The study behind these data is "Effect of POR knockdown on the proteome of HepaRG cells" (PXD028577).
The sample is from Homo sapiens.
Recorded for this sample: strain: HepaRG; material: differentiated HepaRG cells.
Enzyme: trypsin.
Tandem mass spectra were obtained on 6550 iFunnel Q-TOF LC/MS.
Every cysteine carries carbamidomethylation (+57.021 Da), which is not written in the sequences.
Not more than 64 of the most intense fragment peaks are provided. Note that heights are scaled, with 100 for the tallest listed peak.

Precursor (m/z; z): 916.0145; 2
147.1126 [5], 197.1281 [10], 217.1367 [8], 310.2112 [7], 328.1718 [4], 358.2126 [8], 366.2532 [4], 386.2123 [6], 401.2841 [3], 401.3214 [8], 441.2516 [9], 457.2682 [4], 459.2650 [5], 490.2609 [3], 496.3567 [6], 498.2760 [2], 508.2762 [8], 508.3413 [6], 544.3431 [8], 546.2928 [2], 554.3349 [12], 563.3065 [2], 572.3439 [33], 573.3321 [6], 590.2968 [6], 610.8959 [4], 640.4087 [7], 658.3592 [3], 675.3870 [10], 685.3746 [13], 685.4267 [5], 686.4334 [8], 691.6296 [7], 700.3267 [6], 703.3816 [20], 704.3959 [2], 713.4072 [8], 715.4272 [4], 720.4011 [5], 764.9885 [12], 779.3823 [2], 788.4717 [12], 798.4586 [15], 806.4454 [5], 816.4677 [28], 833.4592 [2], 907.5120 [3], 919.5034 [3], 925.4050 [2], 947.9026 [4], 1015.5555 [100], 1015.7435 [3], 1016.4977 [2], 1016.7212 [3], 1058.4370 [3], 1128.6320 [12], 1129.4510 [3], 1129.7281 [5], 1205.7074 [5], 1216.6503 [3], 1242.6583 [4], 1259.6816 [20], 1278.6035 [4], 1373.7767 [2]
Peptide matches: {"MLTLLMLPPTFGDLLR": 0.90}
PTMs: none | Monoisotopic mass: 1830.0147 Da | Error: -0.2 ppm | Backbone bonds with an ion: 7 of 15 | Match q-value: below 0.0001 | Protein: Cocaine esterase (CES2, O00748) | Measured neutral mass: 1830.014 Da
Peak assignments:
a2: 217.1367
b3-H2O: 328.1718
int LLM: 358.2126
y3: 401.2841
b4-H2O: 441.2516
b4: 459.2650
y9++: 508.2762
b5-H2O: 554.3349
b5: 572.3439
y5: 573.3321
a6: 675.3870
b6-H2O: 685.3746
b6: 703.3816
y6: 720.4011
a7: 788.4717
b7-H2O: 798.4586
b7: 816.4677
y9: 1015.5555
y10: 1128.6320
y11-NH3: 1242.6583
y11: 1259.6816